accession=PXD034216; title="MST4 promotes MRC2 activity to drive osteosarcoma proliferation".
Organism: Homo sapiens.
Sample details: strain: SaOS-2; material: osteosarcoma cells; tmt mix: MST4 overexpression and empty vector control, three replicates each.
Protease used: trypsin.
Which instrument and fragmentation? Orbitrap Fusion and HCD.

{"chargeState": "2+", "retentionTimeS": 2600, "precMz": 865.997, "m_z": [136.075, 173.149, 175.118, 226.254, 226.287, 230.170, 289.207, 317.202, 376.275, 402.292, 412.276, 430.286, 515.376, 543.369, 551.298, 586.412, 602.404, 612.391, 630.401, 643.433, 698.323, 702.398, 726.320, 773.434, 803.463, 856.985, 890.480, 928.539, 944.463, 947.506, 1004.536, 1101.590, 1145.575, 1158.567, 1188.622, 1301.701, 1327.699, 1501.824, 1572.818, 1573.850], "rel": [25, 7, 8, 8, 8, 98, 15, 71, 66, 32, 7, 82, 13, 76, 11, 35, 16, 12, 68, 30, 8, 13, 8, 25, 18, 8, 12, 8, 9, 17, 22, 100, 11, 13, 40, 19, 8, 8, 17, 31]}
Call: (tmt)-SILSPGGSC(cam)GPIK(tmt), almost certain, 99%
PTMs: a TMT 6/10/11-plex tag on the N-terminus, carbamidomethylation on C9 and a TMT 6/10/11-plex tag on K13
Explained intensity: 78%
Backbone bonds with an ion: 9 of 12
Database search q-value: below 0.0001
Source protein: General transcription factor II-I (GTF2I, P78347)
Species: Homo sapiens
Observed mass: 1729.979 Da
Order not fixed by the main ion series: G6-S8, P11-I12
Peaks accounted for: tag ion at 230.17; a1+ at 289.21; b1+ at 317.20; y1+ at 376.28; a2+ at 402.29; b2-H2O+ at 412.28; b2+ at 430.29; a3+ at 515.38; b3+ at 543.37; y9++ at 551.30; y3+ at 586.41; a4+ at 602.40; b4-H2O+ at 612.39; b4+ at 630.40; y4+ at 643.43; y5+ at 803.46; parent-H2O++ at 856.99; y8+ at 1004.54; y9+ at 1101.59; b10+ at 1145.58; y10+ at 1188.62; y11+ at 1301.70